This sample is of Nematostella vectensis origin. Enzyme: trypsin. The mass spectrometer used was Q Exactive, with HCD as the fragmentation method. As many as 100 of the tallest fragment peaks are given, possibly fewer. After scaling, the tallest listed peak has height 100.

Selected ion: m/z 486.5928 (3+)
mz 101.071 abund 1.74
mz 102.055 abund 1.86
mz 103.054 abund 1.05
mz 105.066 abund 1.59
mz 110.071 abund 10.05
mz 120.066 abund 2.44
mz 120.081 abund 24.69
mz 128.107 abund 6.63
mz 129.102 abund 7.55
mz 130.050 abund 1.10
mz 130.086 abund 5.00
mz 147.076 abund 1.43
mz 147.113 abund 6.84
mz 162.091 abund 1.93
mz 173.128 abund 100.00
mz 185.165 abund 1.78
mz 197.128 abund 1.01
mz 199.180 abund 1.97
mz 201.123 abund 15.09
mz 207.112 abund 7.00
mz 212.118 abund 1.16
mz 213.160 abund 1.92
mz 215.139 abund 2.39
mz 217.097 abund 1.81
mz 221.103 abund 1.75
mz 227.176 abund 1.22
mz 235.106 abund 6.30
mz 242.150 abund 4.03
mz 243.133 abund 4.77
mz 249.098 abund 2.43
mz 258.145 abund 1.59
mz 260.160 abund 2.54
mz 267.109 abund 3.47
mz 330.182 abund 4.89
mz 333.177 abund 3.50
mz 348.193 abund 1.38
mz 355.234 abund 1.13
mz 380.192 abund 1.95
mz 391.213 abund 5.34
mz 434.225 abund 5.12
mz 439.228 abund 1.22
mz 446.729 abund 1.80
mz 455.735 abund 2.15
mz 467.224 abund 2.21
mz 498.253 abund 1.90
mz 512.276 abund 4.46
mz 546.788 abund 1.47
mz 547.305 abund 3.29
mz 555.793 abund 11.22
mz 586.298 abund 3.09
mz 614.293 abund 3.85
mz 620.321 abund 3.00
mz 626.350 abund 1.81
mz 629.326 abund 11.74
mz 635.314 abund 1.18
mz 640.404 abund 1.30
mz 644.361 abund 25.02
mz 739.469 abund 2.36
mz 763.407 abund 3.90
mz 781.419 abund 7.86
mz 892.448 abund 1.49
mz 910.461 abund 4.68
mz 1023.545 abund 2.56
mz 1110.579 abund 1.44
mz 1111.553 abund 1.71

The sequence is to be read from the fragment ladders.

In neutral form, the 3+ precursor at m/z 486.5928 has a mass of 1456.757 Da.

y series (read from the C-terminus; start 19.018, water plus a proton):
y1 147.113: +128.095 = K
y(n) 333.177: +186.064 = a gap that fits W, or A + D, or E + G (order open)
y(n) 434.225: +101.048 = T
y(n) 547.305: +113.080 = L/I
y(n) 644.361: +97.056 = P
y(n) 781.419: +137.058 = H
y(n) 910.461: +129.042 = E
y(n) 1023.545: +113.084 = L/I
y(n) 1110.579: +87.034 = S
Gap between the last y ion and the whole peptide (MH+): 347.18 = a stretch that the mass alone does not identify

The b series is read from the N-terminus and starts from a proton (1.007):
b2 201.123: +200.116 = a gap that fits L/I + S, or T + V (order open)
b3 348.193: +147.070 = F

Together the steps give <200.116>FSLEHPLT<186.064>K, with each open stretch written as its mass. L stands for leucine or isoleucine, which have the same mass.

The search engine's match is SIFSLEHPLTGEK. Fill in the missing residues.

The gap of 200.116 is SI, calculated 200.116.
The gap of 186.064 is GE, calculated 186.064.
Total: 1456.756 Da calculated, 1456.757 Da from the precursor.

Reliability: very strong
Peak assignments:
173.128: a2
644.361: y6
120.081: F immonium
201.123: b2
629.326: y11^2
555.793: y10^2
110.071: H immonium
781.419: y7
129.102: y1-H2O
207.112: int. FS-CO
147.113: y1
235.106: int. FS
391.213: y7^2
434.225: y4
130.086: y1-NH3
330.182: b3-H2O
243.133: int. LE
910.461: y8
512.276: y9^2
763.407: y7-H2O
333.177: y3
267.109: int. EH
547.305: y5
620.321: y11-H2O^2
1023.545: y9
249.098: int. EH-H2O
215.139: int. LT
467.224: int. SLEH
455.735: y8^2
380.192: int. LEH
498.253: int. PLTGE
102.055: E immonium
626.350: y6-H2O
217.097: int. FS-H2O
446.729: y8-H2O^2
258.145: y2-H2O
892.448: y8-H2O
546.788: y10-H2O^2
1110.579: y10
348.193: b3
197.128: int. LT-H2O